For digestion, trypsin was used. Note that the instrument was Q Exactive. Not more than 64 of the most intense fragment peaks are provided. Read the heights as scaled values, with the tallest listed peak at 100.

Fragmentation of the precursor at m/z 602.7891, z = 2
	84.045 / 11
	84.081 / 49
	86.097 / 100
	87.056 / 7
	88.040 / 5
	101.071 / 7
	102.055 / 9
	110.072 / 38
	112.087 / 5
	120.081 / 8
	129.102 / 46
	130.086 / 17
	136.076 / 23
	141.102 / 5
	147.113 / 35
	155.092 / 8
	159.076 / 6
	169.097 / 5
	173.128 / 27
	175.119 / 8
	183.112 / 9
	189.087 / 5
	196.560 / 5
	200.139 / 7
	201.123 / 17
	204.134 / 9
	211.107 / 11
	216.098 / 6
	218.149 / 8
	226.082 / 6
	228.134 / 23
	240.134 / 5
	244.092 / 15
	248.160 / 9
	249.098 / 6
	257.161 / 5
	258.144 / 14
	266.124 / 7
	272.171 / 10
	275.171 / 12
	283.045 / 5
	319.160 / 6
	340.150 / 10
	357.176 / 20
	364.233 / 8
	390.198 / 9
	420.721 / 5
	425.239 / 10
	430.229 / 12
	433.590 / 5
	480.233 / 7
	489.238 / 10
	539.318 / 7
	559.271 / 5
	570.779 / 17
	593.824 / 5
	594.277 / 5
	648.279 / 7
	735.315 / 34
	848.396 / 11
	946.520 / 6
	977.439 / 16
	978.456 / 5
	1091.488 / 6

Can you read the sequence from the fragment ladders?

Charge 2+ and m/z 602.7891 put the neutral mass of the precursor at 1203.564 Da.

y ions read from the C-terminal end; the starting point is water plus a proton (19.018):
y1 147.113: +128.095 = K
y2 275.171: +128.058 = Q
y3 390.198: +115.027 = D
y5 648.279: +258.081 = possibly E + E
y6 735.315: +87.036 = S
y7 848.396: +113.081 = L/I
y8 977.439: +129.043 = E
y9 1091.488: +114.049 = N
How far from the last y ion to MH+? 113.08 = L/I

b fragments, read from the N-terminus, starting with one proton (1.007):
b2 228.134: +227.127 = a gap (could be A + R, or L/I + N, or Q + V, in either order)
b3 357.176: +129.042 = E

These steps get as far as LNELS[258.081]DQK, leaving the gaps open. I and L are not distinguished.

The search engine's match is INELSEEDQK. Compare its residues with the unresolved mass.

The gap of 258.081 is EE, calculated 258.085.
Its calculated mass is 1203.562 Da, and the precursor gives 1203.564.

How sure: high
Peaks accounted for: 147.113 = y1; 275.171 = y2; 390.198 = y3; 648.279 = y5; 735.315 = y6; 848.396 = y7; 977.439 = y8; 1091.488 = y9; 228.134 = b2; 357.176 = b3; 129.102 = y1-H2O; 130.086 = y1-NH3; 257.161 = y2-H2O; 258.144 = y2-NH3; 211.107 = b2-NH3; 340.150 = b3-NH3; 200.139 = a2; 594.277 = prec-NH3²⁺; 173.128 = int(LS-CO); 183.112 = int(LS-H2O); 201.123 = int(LS); 216.098 = int(NE-CO); 226.082 = int(NE-H2O); 244.092 = int(NE); 84.045 = imm E-H2O; 84.081 = imm K-NH3; 86.097 = imm L/I; 87.056 = imm N; 88.040 = imm D; 101.071 = imm Q; 102.055 = imm E